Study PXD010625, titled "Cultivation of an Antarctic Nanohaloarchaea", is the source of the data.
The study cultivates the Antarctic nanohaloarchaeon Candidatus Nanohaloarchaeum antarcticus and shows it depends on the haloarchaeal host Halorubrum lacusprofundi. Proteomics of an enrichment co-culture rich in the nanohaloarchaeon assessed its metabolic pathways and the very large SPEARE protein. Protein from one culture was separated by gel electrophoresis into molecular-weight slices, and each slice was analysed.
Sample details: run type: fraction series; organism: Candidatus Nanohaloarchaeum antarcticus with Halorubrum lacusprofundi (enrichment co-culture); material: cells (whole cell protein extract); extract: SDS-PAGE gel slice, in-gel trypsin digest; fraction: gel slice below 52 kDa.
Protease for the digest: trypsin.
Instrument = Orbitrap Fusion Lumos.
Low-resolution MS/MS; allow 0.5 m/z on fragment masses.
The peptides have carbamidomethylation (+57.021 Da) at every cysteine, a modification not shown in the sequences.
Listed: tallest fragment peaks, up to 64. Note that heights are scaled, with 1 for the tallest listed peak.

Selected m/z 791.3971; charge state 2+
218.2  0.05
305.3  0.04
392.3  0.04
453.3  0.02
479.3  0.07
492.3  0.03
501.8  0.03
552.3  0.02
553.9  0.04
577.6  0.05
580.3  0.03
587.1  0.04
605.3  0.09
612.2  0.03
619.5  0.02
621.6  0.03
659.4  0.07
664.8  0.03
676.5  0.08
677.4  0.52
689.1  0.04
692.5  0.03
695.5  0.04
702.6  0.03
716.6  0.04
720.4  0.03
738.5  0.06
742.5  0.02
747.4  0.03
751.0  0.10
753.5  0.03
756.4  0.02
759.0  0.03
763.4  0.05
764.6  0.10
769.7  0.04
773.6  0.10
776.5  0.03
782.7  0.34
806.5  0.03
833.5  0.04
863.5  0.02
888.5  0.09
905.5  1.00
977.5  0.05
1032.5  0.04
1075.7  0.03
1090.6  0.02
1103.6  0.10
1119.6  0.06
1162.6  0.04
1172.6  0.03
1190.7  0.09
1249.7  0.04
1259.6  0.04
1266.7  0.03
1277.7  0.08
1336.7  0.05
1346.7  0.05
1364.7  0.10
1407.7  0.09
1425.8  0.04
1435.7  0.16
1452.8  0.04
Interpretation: RYTALANDPTSSSAK, 0.98
Theoretical neutral mass: 1580.7794 Da | Precursor error: +0.1 ppm | Explained intensity: 69% | Bond coverage: 11 of 14 | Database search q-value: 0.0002
Identified fragments:
mz,ion
218.2,y2
305.3,y3
392.3,y4
479.3,y5
492.3,b4
580.3,y6
605.3,b5
676.5,b6
677.4,y7
782.7,parent-H2O++
888.5,b8-NH3 or y9-H2O
905.5,b8
977.5,y10
1075.7,a10
1090.6,y11
1103.6,b10
1162.6,a11
1172.6,b11-H2O
1190.7,b11
1249.7,a12
1259.6,b12-H2O
1277.7,b12
1336.7,a13
1346.7,b13-H2O
1364.7,b13
1407.7,y14-H2O or a14
1425.8,y14
1435.7,b14